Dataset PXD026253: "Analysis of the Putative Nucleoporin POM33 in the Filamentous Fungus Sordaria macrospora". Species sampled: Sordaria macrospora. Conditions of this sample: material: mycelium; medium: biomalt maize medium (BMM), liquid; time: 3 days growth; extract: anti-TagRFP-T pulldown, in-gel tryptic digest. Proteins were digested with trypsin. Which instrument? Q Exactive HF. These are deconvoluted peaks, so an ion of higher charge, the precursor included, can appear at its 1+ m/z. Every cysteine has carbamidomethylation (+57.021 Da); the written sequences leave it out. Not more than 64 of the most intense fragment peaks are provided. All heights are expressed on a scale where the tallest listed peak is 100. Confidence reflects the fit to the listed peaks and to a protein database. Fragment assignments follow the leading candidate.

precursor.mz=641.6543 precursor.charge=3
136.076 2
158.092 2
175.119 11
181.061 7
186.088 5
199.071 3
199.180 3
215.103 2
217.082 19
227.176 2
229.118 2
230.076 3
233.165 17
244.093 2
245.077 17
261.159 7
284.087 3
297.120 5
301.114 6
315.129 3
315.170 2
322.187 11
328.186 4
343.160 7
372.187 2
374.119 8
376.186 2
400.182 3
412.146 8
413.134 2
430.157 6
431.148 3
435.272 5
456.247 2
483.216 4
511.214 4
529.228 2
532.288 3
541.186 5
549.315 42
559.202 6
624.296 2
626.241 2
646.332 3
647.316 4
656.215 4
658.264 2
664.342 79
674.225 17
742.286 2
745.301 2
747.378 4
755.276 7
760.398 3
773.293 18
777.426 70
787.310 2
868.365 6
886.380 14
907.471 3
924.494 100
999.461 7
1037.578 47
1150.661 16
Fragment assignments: 175.119 y1+ | 322.187 y2+ | 435.272 y3+ | 549.315 y4+ | 664.342 y5+ | 777.426 y6+ | 924.494 y7+ | 1037.578 y8+ | 1150.661 y9+ | 245.077 b2+ | 374.119 b3+ | 559.202 b5+ | 674.225 b6+ | 773.293 b7+ | 886.380 b8+ | 999.461 b9+ | 158.092 y1-NH3+ | 532.288 y4-NH3+ | 646.332 y5-H2O+ | 647.316 y5-NH3+ | 760.398 y6-NH3+ | 907.471 y7-NH3+ | 413.134 b4-H2O+ | 541.186 b5-H2O+ | 656.215 b6-H2O+ | 868.365 b8-H2O+ | 217.082 a2+ | 745.301 a7+ | 186.088 int. GQ | 199.180 int. LL-CO | 215.103 int. DV | 227.176 int. LL | 229.118 int. ID | 230.076 int. DN | 233.165 int. LF-CO | 244.093 int. QD | 261.159 int. LF | 297.120 int. EGQ-H2O | 301.114 int. GQD | 315.129 int. EGQ | 328.186 int. DVL | 343.160 int. QDV | 376.186 int. FID | 400.182 int. GQDV | 430.157 int. EGQD | 456.247 int. QDVL
Sequences that fit:
#1 DEEGQDVLLFIDNIFR	0.99
PTMs: none
Molecular formula: C86H131N21O29
Error: -0.6 ppm
Intensity explained: 91%
Cleavages seen: 13 of 15
Protein: ATP synthase subunit beta (SMACR_04164, A0A8S8ZKG8)
Organism: Sordaria macrospora
Order not fixed by the main ion series: D1-E2, G4-Q5